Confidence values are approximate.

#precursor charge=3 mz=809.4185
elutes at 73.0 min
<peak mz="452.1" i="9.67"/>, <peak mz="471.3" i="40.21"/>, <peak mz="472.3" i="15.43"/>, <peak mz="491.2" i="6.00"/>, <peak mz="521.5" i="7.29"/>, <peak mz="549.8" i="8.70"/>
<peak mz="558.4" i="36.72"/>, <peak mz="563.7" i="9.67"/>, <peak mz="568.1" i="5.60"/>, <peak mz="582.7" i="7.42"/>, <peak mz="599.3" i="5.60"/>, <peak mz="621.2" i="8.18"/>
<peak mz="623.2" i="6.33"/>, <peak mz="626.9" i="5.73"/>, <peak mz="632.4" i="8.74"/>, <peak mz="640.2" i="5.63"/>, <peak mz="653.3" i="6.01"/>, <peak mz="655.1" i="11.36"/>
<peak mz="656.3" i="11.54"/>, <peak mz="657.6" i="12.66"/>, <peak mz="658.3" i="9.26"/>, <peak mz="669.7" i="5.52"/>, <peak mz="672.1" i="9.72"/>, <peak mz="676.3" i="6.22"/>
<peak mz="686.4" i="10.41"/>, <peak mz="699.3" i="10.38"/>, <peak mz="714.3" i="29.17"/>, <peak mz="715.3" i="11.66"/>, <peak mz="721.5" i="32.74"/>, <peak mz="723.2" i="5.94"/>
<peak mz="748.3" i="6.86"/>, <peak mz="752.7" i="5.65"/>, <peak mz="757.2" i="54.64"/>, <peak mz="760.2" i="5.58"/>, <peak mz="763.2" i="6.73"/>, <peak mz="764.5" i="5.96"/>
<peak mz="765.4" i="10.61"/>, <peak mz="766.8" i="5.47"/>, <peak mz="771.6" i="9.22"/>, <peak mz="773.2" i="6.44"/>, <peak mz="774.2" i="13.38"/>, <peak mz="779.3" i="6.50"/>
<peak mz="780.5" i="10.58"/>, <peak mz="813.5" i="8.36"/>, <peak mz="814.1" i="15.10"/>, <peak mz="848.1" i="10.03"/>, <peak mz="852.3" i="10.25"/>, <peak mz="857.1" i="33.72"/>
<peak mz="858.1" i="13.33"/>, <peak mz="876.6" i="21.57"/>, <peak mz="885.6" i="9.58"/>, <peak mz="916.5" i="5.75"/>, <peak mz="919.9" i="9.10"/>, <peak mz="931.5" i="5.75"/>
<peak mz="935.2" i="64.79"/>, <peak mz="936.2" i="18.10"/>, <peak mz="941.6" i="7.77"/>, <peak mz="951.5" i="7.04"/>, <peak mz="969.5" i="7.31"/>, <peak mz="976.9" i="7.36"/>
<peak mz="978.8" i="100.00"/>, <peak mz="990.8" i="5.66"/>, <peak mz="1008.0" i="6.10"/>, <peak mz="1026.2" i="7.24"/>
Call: ATGETPSEEELILAALSGVSPAQR
Assignment confidence: 90%
Monoisotopic mass: 2425.2336 Da
Mass error: +0.0 ppm
Matched intensity: 55%
Bond coverage: 8 of 23
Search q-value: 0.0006
Protein: Eukaryotic translation initiation factor 3 subunit a (TCDM_08229, V5D8P7)
Residues: 112-135
Species: Trypanosoma cruzi
Neutral mass: 2425.234 Da
Residues whose order the peaks leave open: A1-E9, E10-A14, P21-R24
Identified fragments: 978.8 [b20^2+], 935.2 [b19^2+], 757.2 [b15^2+], 471.3 [y4], 558.4 [y5], 857.1 [b17^2+], 721.5 [b14^2+], 714.3 [y7], 876.6 [b18-18^2+], 472.3 [y4 iso1], 657.6 [y6], 715.3 [y7 iso1], 848.1 [b17-18^2+], 885.6 [b18^2+], 813.5 [b16^2+], 763.2 [y15^2+]

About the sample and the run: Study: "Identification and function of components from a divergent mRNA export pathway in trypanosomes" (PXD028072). The sample material stems from Trypanosoma cruzi Dm28c. Sample details: strain: Dm28c; genotype: wild type. Proteins were proteolysed with trypsin. Run on LTQ Orbitrap XL ETD. Expect fragment mass errors of up to 0.5 m/z.